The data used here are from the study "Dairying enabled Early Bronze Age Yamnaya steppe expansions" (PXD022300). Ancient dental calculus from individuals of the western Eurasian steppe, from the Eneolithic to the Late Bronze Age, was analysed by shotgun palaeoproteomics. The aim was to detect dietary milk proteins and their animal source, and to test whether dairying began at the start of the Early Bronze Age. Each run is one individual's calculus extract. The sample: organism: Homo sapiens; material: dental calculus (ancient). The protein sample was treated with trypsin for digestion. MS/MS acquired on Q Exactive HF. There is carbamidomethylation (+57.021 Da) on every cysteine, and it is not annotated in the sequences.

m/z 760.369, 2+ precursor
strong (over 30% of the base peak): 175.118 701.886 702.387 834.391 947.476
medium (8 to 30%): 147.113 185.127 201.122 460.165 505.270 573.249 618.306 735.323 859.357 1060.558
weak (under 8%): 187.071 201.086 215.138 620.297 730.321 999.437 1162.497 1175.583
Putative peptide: GSEADIIVDDSGVSR (firm, 99%)
Chemical formula: C61H102N18O27 | Calculated monoisotopic mass: 1518.7162 Da | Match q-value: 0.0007
Interpreted peaks: y1 = 175.118, AD internal = 187.071, EA internal = 201.086, b5 = 460.165, y5 = 505.270, b6 = 573.249, y6 = 620.297, y7 = 735.323, y8 = 834.391, y9 = 947.476, y10 = 1060.558, y11 = 1175.583